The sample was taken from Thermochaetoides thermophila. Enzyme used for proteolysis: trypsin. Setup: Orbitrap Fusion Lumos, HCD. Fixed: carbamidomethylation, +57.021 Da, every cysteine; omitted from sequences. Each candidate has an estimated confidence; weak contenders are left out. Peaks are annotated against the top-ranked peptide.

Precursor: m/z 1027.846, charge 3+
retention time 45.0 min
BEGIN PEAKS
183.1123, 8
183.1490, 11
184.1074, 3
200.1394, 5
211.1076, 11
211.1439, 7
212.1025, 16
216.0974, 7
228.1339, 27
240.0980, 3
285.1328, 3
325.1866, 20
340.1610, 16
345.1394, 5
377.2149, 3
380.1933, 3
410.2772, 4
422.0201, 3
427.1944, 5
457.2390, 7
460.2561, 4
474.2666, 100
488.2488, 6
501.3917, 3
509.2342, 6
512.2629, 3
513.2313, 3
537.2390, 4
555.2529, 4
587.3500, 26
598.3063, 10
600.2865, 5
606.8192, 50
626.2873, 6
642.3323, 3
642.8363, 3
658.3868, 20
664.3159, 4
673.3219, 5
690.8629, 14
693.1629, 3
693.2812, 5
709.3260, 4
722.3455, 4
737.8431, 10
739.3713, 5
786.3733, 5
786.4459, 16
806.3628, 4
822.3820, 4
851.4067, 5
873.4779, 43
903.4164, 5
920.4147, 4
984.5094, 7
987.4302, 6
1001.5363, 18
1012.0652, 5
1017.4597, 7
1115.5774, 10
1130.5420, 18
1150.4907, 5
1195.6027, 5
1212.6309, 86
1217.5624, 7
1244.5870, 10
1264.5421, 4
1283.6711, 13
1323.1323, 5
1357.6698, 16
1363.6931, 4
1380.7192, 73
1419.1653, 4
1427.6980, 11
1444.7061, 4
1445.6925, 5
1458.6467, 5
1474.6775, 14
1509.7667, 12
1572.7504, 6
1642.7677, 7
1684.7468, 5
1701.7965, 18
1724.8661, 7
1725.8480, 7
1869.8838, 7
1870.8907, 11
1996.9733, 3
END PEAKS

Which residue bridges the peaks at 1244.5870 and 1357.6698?
The gap amounts to 113.0828; the matching residue is leucine or isoleucine (L/I) at residue mass 113.0841.

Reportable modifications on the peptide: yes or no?
No, none.

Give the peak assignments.
PL-28 internal: 183.1490
NP-28 internal: 184.1074
a2: 200.1394
b2-17: 211.1076
PL internal: 211.1439
NP internal: 212.1025
SQ internal: 216.0974
b2: 228.1339
FH internal: 285.1328
b3: 325.1866
PNQ internal: 340.1610
SQE internal: 345.1394
y3: 377.2149
PAPN internal: 380.1933
PNQS internal: 427.1944
y4-17: 457.2390
y4: 474.2666
PLNY internal: 488.2488
FHNI internal: 512.2629
PNQSQ internal: 555.2529
y5: 587.3500
y11-17^2: 598.3063
y11^2: 606.8192
PNQSQA internal: 626.2873
y12^2: 642.3323
y12^2 M+1: 642.8363
y6: 658.3868
y13^2: 690.8629
y7: 786.4459
b14^2: 851.4067
y8: 873.4779
y9-17: 984.5094
y9: 1001.5363
y10: 1115.5774
b9: 1130.5420
y11-17: 1195.6027
y11: 1212.6309
b10: 1244.5870
y12: 1283.6711
b11: 1357.6698
y13-17: 1363.6931
y13: 1380.7192
y25^2: 1427.6980
b12: 1444.7061
b26-17^2: 1445.6925
y14: 1509.7667
b13: 1572.7504
b14: 1701.7965
y16: 1724.8661
b16: 1869.8838
b16 M+1: 1870.8907

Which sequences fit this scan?
LNPLNYMFHNISQEPAPNQSQALPTTR (confidence 99%)

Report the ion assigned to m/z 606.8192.
Assignment for m/z 606.8192: y11^2, i.e. the last 11 residues (PNQSQALPTTR), charge 2+.

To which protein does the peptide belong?
Holocytochrome c-type synthase (CTHT_0046440, G0S9M6, Chaetomium thermophilum), residues 97 to 123.

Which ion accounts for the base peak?
What appears at m/z 474.2666 is y4, namely the last 4 residues (PTTR), charge 1+.

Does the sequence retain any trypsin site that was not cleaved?
Missed sites: 0.